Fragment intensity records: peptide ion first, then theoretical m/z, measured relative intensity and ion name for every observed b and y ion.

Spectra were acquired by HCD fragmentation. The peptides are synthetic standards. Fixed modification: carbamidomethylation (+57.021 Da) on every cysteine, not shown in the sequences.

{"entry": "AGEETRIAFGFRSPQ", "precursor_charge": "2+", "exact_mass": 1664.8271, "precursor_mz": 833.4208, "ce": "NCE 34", "mz": [244.129, 640.349, 668.344, 769.392, 909.458, 1022.542, 838.421, 704.870, 691.352, 644.300, 711.860, 331.161, 147.076, 760.386, 258.108, 828.421, 975.489, 1032.511, 1179.579, 129.066, 757.384, 387.151, 487.262, 589.825, 634.331, 488.199, 797.902, 516.759, 1335.680], "I": [999, 879, 799, 779, 689, 410, 380, 350, 330, 280, 280, 270, 250, 200, 190, 180, 170, 170, 160, 100, 100, 90, 80, 70, 70, 40, 30, 20, 20], "label": ["y2", "y11++", "b12++", "y13++", "y8", "y9", "y7", "y12++", "y6", "b6", "b13++", "y3", "y1", "b14++", "b3", "b8", "b9", "b10", "b11", "b2", "b7", "b4", "y4", "y10++", "y5", "b5", "y14++", "b10++", "b12"]}

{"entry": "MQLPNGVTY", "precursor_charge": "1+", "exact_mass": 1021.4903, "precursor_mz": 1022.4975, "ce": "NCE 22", "mz": [650.314, 740.376, 763.398, 841.424, 641.308, 373.190, 260.106, 584.286], "I": [999, 529, 300, 220, 50, 40, 30, 30], "label": ["y6", "b7", "y7", "b8", "b6", "b3", "b2", "b5"]}

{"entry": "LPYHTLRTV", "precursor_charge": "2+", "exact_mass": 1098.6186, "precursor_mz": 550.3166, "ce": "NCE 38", "mz": [726.426, 589.367, 889.489, 363.716, 110.071, 986.542, 488.319, 493.775, 211.144, 445.248, 375.235, 219.134, 118.086, 374.207, 511.266], "I": [999, 939, 799, 569, 400, 260, 230, 220, 210, 100, 90, 30, 20, 20, 20], "label": ["y6", "y5", "y7", "y6++", "H immonium", "y8", "y4", "y8++", "b2", "y7++", "y3", "y2", "y1", "b3", "b4"]}

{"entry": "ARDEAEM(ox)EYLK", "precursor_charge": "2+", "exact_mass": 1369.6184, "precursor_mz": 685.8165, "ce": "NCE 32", "mz": [147.113, 948.373, 260.197, 672.295, 1111.436, 423.260, 474.690, 410.169, 1224.520, 819.330, 472.215, 543.252, 343.172, 228.146, 552.303, 699.338, 556.222, 1143.487, 899.418, 336.651, 828.381, 1028.460], "I": [999, 779, 709, 549, 440, 350, 350, 340, 230, 220, 150, 150, 130, 110, 70, 60, 50, 50, 40, 30, 30, 30], "label": ["y1", "b8", "y2", "b6", "b9", "y3", "b8++", "b7++", "b10", "b7", "b4", "b5", "b3", "b2", "y4", "y5", "b9++", "y9", "y7", "b6++", "y6", "y8"]}

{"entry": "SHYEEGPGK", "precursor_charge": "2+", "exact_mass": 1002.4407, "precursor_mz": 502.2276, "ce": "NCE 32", "mz": [225.098, 779.357, 458.712, 358.208, 301.187, 616.294, 388.162, 487.251, 703.268, 147.113, 204.134, 517.204, 646.247, 857.342], "I": [999, 789, 420, 290, 190, 180, 160, 160, 100, 90, 60, 60, 50, 30], "label": ["b2", "y7", "y8++", "y4", "y3", "y6", "b3", "y5", "b6", "y1", "y2", "b4", "b5", "b8"]}